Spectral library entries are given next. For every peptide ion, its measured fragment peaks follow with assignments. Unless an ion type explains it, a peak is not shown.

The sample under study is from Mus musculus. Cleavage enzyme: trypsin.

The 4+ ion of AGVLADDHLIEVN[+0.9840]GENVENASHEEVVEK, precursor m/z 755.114
[102.055] 0.109 [immonium E]
[110.072] 0.097 [immonium H]
[129.066] 0.079 [b2]
[129.102] 0.254 [y1-H2O]
[130.086] 0.098 [y1-NH3]
[147.113] 0.264 [y1]
[200.139] 0.564 [a3]
[228.134] 1.000 [b3]
[258.144] 0.186 [y2-H2O]
[276.155] 0.216 [y2]
[313.223] 0.129 [a4]
[341.219] 0.133 [b4]
[375.227] 0.180 [y3]
[439.158] 0.073 [internal ADDH]
[474.289] 0.088 [y4]
[481.203] 0.065 [internal DDHL]
[571.277] 0.113 [y10++]
[603.335] 0.056 [y5]
[635.798] 0.132 [y11++]
[685.333] 0.097 [y12++]
[732.376] 0.104 [y6]
[742.354] 0.117 [y13++]
[835.386] 0.168 [y15++]
[869.432] 0.158 [y7]
[884.392] 0.120 [y16-NH3++]
[892.450] 0.174 [b9]
[892.899] 0.333 [y16++]
[893.083] 0.159 [y24+++]
[930.776] 0.264 [y25+++]
[942.434] 0.143 [y17++]
[956.468] 0.200 [y8]
[997.951] 0.061 [y18-H2O++]
[1006.949] 0.110 [y18++]
[1027.510] 0.131 [y9]
[1054.990] 0.069 [y19-NH3++]
[1063.503] 0.162 [y19++]
[1116.559] 0.061 [b11-H2O]
[1134.575] 0.214 [b11]
[1141.548] 0.199 [y10]
[1270.591] 0.240 [y11]
Probability correct: 0.99

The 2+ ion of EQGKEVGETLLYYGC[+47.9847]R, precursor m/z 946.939
[102.055] 0.018 [a1]
[112.087] 0.017 [immonium R-NH3]
[136.075] 0.024 [immonium Y]
[158.092] 0.018 [y1-NH3]
[175.119] 1.000 [y1]
[186.124] 0.140 [internal GK]
[240.097] 0.069 [b2-H2O]
[258.110] 0.053 [b2]
[297.118] 0.031 [b3-H2O]
[297.155] 0.021 [internal GKE-H2O]
[315.165] 0.019 [internal GKE]
[326.112] 0.454 [y2]
[365.122] 0.029 [y3-H2O]
[383.134] 0.633 [y3]
[414.235] 0.031 [internal GKEV]
[425.212] 0.046 [b4-H2O]
[443.222] 0.017 [b4]
[528.190] 0.022 [y4-H2O]
[546.197] 0.880 [y4]
[554.259] 0.126 [b5-H2O]
[572.266] 0.074 [b5]
[643.339] 0.023 [a6]
[653.324] 0.089 [b6-H2O]
[671.334] 0.077 [b6]
[709.259] 0.585 [y5]
[822.344] 0.223 [y6]
[839.384] 0.028 [b8-H2O]
[857.396] 0.031 [b8]
[935.430] 0.056 [y7]
[940.427] 0.019 [b9-H2O]
[1053.518] 0.030 [b10-H2O]
[1054.517] 0.040 [b10-H2O isotope]
[1071.526] 0.029 [b10]
[1072.533] 0.033 [b10 isotope]
[1166.598] 0.030 [b11-H2O]
[1167.599] 0.042 [b11-H2O isotope]
[1184.613] 0.039 [b11]
[1185.614] 0.052 [b11 isotope]
[1347.672] 0.016 [b12]
Probability correct: 0.90